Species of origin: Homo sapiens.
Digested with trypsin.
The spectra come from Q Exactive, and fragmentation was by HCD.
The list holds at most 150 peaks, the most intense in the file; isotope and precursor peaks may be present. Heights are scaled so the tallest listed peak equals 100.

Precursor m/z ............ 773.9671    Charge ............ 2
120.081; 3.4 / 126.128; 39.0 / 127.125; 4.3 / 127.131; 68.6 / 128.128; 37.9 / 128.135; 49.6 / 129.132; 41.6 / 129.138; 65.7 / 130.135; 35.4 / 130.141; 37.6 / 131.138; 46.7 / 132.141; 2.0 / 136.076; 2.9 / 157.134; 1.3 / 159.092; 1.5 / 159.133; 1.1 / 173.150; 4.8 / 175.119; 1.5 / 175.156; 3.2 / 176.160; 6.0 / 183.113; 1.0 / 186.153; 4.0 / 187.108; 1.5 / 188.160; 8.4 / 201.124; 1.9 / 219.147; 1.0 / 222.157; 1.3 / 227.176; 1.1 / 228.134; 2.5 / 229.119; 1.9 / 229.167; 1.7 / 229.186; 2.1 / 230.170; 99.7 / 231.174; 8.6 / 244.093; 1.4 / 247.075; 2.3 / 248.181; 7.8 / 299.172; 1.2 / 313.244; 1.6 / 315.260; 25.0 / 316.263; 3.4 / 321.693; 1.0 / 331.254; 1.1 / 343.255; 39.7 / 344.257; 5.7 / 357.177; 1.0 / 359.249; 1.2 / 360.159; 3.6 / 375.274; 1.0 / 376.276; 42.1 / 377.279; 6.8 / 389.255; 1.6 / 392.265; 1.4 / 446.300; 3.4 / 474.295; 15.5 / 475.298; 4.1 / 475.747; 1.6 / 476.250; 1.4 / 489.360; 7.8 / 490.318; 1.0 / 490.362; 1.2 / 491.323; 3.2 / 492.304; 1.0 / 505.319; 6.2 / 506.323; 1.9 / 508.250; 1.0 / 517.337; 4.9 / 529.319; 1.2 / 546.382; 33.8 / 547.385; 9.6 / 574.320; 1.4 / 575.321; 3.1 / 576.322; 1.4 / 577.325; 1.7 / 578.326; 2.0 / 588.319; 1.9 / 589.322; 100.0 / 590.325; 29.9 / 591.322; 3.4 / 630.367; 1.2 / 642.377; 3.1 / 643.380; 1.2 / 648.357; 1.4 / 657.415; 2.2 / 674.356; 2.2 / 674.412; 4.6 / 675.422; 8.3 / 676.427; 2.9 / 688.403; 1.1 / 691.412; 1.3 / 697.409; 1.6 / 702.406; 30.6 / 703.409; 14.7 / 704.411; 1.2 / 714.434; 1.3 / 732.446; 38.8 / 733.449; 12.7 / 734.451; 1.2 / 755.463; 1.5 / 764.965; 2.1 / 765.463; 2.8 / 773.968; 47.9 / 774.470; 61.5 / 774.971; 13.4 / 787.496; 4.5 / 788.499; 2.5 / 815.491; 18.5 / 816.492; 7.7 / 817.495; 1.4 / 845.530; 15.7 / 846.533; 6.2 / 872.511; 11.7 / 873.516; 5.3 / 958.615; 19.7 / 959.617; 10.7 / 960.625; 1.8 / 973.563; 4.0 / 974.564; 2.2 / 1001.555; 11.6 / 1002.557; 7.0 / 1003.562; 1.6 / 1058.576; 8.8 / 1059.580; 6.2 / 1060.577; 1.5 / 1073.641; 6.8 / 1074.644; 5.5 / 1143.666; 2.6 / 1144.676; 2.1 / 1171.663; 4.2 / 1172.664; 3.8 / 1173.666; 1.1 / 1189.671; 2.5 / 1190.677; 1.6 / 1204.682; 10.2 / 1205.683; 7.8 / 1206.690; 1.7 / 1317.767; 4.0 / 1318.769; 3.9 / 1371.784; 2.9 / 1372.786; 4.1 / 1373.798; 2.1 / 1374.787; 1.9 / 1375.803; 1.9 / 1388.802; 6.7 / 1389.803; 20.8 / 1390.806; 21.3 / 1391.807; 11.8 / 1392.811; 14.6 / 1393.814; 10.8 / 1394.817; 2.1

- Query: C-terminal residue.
  K = lysine.

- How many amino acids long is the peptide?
  The peptide is 10 residues long.

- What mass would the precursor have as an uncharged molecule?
  From (m/z − 1.00728) × 2 we get 1545.920 Da.

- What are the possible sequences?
  (tmt)-LMDLLGEGLK(tmt)
Confidence: very high, 99%

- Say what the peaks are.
  126.128 reporter ion, 127.125 reporter ion, 127.131 reporter ion, 128.128 reporter ion, 128.135 reporter ion, 129.132 reporter ion, 129.138 reporter ion, 130.135 reporter ion, 130.141 reporter ion, 131.138 reporter ion, 132.141 reporter ion+i, 201.124 int. DL-CO, 227.176 int. LL, 229.119 int. DL, 230.170 tag ion, 231.174 tag ion+i, 244.093 int. GEG, 247.075 int. MD, 315.260 a1, 316.263 a1+i, 343.255 b1, 344.257 b1+i, 357.177 int. LGEG, 359.249 y1-NH3, 360.159 int. MDL, 376.276 y1, 377.279 y1+i, 446.300 a2, 474.295 b2, 475.298 b2+i, 489.360 y2, 490.362 y2+i, 546.382 y3, 547.385 y3+i, 589.322 b3, 590.325 b3+i, 657.415 y4-H2O, 674.412 a4, 675.422 y4, 676.427 y4+i, 702.406 b4, 703.409 b4+i, 704.411 b4+2i, 714.434 y5-H2O, 732.446 y5, 733.449 y5+i, 734.451 y5+2i, 764.965 precursor-H2O²⁺, 765.463 precursor-H2O²⁺+i, 773.968 precursor²⁺, 774.470 precursor²⁺+i, 774.971 precursor²⁺+2i, 787.496 a5, 788.499 a5+i, 815.491 b5, 816.492 b5+i, 817.495 b5+2i, 845.530 y6, 846.533 y6+i, 872.511 b6, 873.516 b6+i, 958.615 y7, 959.617 y7+i, 960.625 y7+2i, 973.563 a7, 974.564 a7+i, 1001.555 b7, 1002.557 b7+i, 1003.562 b7+2i, 1058.576 b8, 1059.580 b8+i, 1060.577 b8+2i, 1073.641 y8, 1074.644 y8+i, 1143.666 a9, 1144.676 a9+i, 1171.663 b9, 1172.664 b9+i, 1173.666 b9+2i, 1204.682 y9, 1205.683 y9+i, 1206.690 y9+2i

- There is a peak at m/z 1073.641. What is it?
  The peak at m/z 1073.641 comes from y8, that is, the last 8 residues (DLLGEGLK), charge 1+.

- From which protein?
  Arginine--tRNA ligase, cytoplasmic (RARS1, P54136), residues 462 to 471.